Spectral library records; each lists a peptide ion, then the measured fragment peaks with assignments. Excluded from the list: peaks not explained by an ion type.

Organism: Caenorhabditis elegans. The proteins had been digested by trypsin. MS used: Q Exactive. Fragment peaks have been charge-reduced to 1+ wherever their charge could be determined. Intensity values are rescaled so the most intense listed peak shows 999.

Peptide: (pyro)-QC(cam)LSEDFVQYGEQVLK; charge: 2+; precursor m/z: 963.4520
	147.113	163 y1
	201.122	102 int LS
	217.082	100 int SE
	260.196	134 y2
	272.070	919 b2
	315.130	112 int GEQ
	332.109	375 int SED
	357.159	182 a3
	359.266	129 y3
	385.154	999 b3
	414.198	95 int GEQV
	454.175	253 b4-H2O
	472.185	747 b4
	487.321	114 y4
	583.226	205 b5-H2O
	601.226	161 b5
	673.388	621 y6
	698.241	121 b6-H2O
	716.254	870 b6
	836.447	730 y7
	863.319	77 b7
	947.487	582 y8-NH3
	1063.584	619 y9
	1210.641	151 y10
	1325.681	478 y11
	1454.712	112 y12
How sure: near certain

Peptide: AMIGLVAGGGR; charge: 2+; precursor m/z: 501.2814
	158.092	19 y1-NH3
	171.112	69 int IG
	175.090	424 a2
	175.118	114 y1
	203.085	411 b2
	270.181	23 int GLV
	284.196	95 int IGL
	329.154	38 y4-NH3
	346.183	218 y4
	400.193	26 y5-NH3
	417.220	518 y5
	516.289	524 y6
	629.372	130 y7
	669.366	21 y8-NH3
	686.394	999 y8
	799.477	437 y9
How sure: near certain